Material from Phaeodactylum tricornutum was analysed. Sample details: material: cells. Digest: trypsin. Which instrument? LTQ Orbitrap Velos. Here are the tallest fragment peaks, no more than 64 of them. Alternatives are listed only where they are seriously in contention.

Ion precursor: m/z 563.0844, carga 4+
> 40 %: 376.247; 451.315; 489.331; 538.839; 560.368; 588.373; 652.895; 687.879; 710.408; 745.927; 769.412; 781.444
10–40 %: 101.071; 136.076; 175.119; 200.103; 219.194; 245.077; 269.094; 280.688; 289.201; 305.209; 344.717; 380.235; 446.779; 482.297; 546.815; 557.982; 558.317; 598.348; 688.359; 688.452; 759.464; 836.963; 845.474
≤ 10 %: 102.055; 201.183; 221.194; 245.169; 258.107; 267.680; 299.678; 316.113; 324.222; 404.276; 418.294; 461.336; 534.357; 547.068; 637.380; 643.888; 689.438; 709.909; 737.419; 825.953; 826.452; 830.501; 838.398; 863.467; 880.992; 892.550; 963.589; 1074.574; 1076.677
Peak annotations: {"175.12": "y(1)", "892.55": "y(5)", "446.78": "y(5)^2", "963.59": "y(6)", "482.30": "y(6)^2", "1076.68": "y(7)", "538.84": "y(7)^2", "588.37": "y(8)^2", "652.90": "y(9)^2", "710.41": "y(10)^2", "745.93": "y(11)^2", "781.44": "y(12)^2", "845.47": "y(13)^2", "880.99": "y(14)^2", "376.25": "b(1)", "489.33": "b(2)", "560.37": "b(3)", "759.46": "b(5)", "830.50": "b(6)", "1074.57": "b(8)", "643.89": "y(9)-18^2", "737.42": "y(11)-17^2", "836.96": "y(13)-17^2", "461.34": "a(2)", "200.10": "int(AQ)", "245.08": "int(DE)", "258.11": "int(AAD)", "316.11": "int(ADE)", "101.07": "Q immonium", "102.06": "E immonium"}
Candidate: [iTRAQ8plex]-AIAQAADEVLAGK[iTRAQ8plex]LDR
Match probability: 0.99
Other candidates: none close
Modifications: an iTRAQ 8-plex tag on the N-terminus and an iTRAQ 8-plex tag on K13
Molecular formula: C84[13C]14H169N27[15N]2O30
Monoisotopic mass: 2248.3001 Da
Error: +3.7 ppm
Share of listed intensity explained: 61%
Bond coverage: 12 of 15
Protein: Fumarate lyase N-terminal domain-containing protein (PTTT1_LOCUS13707, A0A8J9X4Z8)
Position in protein: 64-79
Taxon: Phaeodactylum tricornutum
Order taken from the database: G12-D15